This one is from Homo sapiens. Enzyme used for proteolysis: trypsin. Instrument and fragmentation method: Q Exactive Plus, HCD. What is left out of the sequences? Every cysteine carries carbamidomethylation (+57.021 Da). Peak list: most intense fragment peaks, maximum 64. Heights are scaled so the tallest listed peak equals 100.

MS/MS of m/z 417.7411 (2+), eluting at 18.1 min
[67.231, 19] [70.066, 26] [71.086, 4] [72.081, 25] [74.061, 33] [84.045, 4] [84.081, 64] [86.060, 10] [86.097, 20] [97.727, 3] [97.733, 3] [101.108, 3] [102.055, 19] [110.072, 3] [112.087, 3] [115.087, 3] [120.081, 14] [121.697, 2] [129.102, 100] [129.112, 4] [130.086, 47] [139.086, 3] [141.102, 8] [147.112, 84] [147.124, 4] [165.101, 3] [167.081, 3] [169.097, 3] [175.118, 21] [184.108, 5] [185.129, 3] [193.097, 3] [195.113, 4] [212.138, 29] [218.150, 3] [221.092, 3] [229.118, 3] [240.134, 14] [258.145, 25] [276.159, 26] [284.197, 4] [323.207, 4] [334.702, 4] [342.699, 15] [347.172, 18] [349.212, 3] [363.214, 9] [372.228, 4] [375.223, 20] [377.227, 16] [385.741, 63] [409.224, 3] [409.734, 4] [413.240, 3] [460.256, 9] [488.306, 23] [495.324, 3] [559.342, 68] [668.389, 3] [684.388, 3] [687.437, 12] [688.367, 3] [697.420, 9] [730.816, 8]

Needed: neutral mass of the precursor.
Neutral mass: 833.468 Da; formula: (m/z − 1.00728) × 2.

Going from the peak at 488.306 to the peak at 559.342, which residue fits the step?
Peak-to-peak difference 71.036; matches alanine (A), residue mass 71.037.

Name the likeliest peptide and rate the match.
M[+15.9949]KAIVEK
Match probability: 99%
Runners-up: -

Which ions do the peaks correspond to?
immonium V: 72.081
immonium E-H2O: 84.045
immonium K-NH3: 84.081
immonium L/I: 86.097
immonium K: 101.108
immonium E: 102.055
y1-H2O: 129.102
y1-NH3: 130.086
y1: 147.112
b2-CH4SO: 212.138
y2-H2O: 258.145
internal AIV: 284.197
b3: 347.172
y3: 375.223
precursor-CH4SO++: 385.741
precursor-NH3++: 409.224
internal AIVE: 413.240
b4: 460.256
y4: 488.306
b5-CH4SO: 495.324
y5: 559.342
y6: 687.437
b6: 688.367

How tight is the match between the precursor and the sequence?
The calculated value is m/z 417.7413, and the resulting error is -0.5 ppm.

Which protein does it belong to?
X-ray repair cross-complementing protein 6 (XRCC6, P12956), residues 462 to 468.

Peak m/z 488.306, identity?
The peak at m/z 488.306 comes from y4, that is, the last 4 residues (IVEK), charge 1+.

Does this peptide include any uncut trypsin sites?
Cleavage was missed after K2, for a total of 1.